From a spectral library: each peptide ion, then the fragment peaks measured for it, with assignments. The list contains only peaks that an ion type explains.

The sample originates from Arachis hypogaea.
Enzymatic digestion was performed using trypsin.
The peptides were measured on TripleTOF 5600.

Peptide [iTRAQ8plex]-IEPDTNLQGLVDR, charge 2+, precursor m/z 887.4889
175.120; 43 [y1]
390.307; 27 [a1]
418.301; 79 [b1]
547.335; 100 [b2]
559.330; 12 [y5]
687.378; 17 [y6]
759.417; 24 [b4]
1015.567; 66 [y9]
1087.590; 15 [b7]
1227.622; 70 [y11]
1356.690; 30 [y12]
Estimated probability: 99%

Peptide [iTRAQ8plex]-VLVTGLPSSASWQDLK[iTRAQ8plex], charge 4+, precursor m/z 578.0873
159.090; 76 [imm W]
305.211; 32 [whole tag]
376.281; 14 [a1]
404.283; 89 [b1]
451.312; 100 [y1]
489.365; 15 [a2]
517.363; 90 [b2]
564.396; 24 [y2]
616.433; 32 [b3]
679.430; 25 [y3]
699.467; 14 [b4-H2O]
756.497; 22 [b5-H2O]
774.507; 98 [b5]
790.466; 24 [y4-NH3]
807.497; 20 [y4]
887.592; 36 [b6]
1080.595; 12 [y6]
1422.750; 24 [y10]
Estimated probability: 99%

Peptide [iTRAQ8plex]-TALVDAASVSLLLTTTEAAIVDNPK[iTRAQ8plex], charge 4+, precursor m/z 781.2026
305.210; 28 [whole tag]
406.261; 20 [b1]
451.318; 75 [y1]
459.283; 17 [b2-H2O]
548.363; 100 [y2]
562.379; 25 [a3]
590.389; 53 [b3]
662.413; 43 [y3]
689.447; 47 [b4]
777.449; 58 [y4]
804.483; 58 [b5]
875.515; 48 [b6]
946.546; 30 [b7]
1015.591; 40 [b8-H2O]
1033.585; 32 [b8]
1060.622; 20 [y7]
1201.659; 25 [b10-H2O]
1219.660; 27 [b10]
Estimated probability: 99%